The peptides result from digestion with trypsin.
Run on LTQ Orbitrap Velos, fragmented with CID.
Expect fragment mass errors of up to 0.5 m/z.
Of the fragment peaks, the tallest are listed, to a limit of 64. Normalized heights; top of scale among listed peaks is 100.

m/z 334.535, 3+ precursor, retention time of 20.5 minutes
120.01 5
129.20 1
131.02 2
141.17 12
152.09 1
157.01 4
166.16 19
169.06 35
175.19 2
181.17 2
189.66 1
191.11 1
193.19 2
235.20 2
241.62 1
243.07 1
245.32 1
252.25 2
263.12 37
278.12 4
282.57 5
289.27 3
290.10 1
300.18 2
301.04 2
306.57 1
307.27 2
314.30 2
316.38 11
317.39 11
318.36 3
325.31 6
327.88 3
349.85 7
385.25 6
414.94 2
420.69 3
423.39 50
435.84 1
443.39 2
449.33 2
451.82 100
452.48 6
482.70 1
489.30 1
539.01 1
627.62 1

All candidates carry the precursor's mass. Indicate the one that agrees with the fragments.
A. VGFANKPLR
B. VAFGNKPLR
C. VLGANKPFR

A, VGFANKPLR. Matched b and y ions by option: 10 for A, 8 for B and 2 for C.

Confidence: confident, 99%
Labelled peaks: {"120.01": "F immonium", "157.01": "b2", "193.19": "y3^2+", "314.30": "y5^2+", "349.85": "y6^2+", "385.25": "y3", "423.39": "y7^2+", "451.82": "y8^2+"}